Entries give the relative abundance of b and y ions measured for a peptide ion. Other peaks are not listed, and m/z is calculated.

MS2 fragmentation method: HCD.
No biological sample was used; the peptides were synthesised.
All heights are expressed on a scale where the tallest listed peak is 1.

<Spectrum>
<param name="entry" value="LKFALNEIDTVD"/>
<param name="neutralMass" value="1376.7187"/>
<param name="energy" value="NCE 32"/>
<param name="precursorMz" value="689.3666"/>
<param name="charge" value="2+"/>
<x>134.045 233.113 242.186 334.161 389.255 408.734 449.188 460.292 522.790 573.314 573.376 622.848 687.419 816.461 929.545 1044.572 1145.620</x>
<relInt>0.28 1.00 0.49 0.05 0.20 0.19 0.07 0.35 0.18 0.16 0.27 0.05 0.18 0.73 0.53 0.77 0.90</relInt>
<ann>"y1" "y2" "b2" "y3" "b3" "b7++" "y4" "b4" "b9++" "b10++" "b5" "b11++" "b6" "b7" "b8" "b9" "b10"</ann>
</Spectrum>

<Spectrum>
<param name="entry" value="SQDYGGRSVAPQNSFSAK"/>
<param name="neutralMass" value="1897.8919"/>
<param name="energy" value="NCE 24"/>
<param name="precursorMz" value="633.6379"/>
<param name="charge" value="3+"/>
<x>147.113 216.098 218.150 305.182 331.125 426.186 439.722 452.250 475.241 475.720 494.188 511.239 539.282 559.765 623.794 646.341 653.325 674.852 703.363 724.332 781.384 784.894 841.382 842.408 851.364 876.900 878.437 949.474 950.433 1021.470</x>
<relInt>0.02 0.29 0.01 0.01 0.12 0.01 0.33 0.01 0.09 0.05 0.02 0.08 0.01 0.01 0.01 0.01 0.04 0.04 0.30 0.01 0.02 0.28 0.01 1.00 0.01 0.01 0.23 0.06 0.06 0.13</relInt>
<ann>"y1" "b2" "y2" "y3" "b3" "b8++" "y8++" "y4" "y9++" "b9++" "b4" "b10++" "y5" "b11++" "b12++" "y12++" "y6" "y13++" "y14++" "b14++" "y7" "y15++" "b16++" "y16++" "b8" "b17++" "y8" "y9" "b9" "b10"</ann>
</Spectrum>

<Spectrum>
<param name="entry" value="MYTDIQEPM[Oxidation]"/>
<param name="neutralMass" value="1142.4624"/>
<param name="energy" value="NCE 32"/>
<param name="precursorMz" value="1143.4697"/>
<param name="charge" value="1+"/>
<x>166.053 263.106 295.111 392.149 396.159 511.186 520.207 624.270 752.328 881.371</x>
<relInt>0.22 1.00 0.23 0.01 0.07 0.29 0.02 0.07 0.03 0.04</relInt>
<ann>"y1" "y2" "b2" "y3" "b3" "b4" "y4" "b5" "b6" "b7"</ann>
</Spectrum>

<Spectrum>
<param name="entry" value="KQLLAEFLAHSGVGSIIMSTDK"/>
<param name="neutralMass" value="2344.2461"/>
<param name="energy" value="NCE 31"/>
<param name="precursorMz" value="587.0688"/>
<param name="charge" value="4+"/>
<x>147.113 262.140 291.134 347.676 363.187 450.219 483.329 554.366 581.260 619.848 648.359 683.409 694.344 697.893 726.404 758.395 769.920 807.428 826.462 830.477 831.930 883.004 1014.598</x>
<relInt>0.11 0.05 0.07 0.12 0.11 0.49 0.03 0.03 1.00 0.03 0.10 0.06 0.59 0.18 0.26 0.10 0.66 0.08 0.34 0.05 0.04 0.09 0.03</relInt>
<ann>"y1" "y2" "y5++" "y6++" "y3" "y4" "b4" "b5" "y5" "b11++" "b12++" "b6" "y6" "b13++" "b14++" "y15++" "b15++" "y7" "b16++" "b7" "y16++" "b17++" "b9"</ann>
</Spectrum>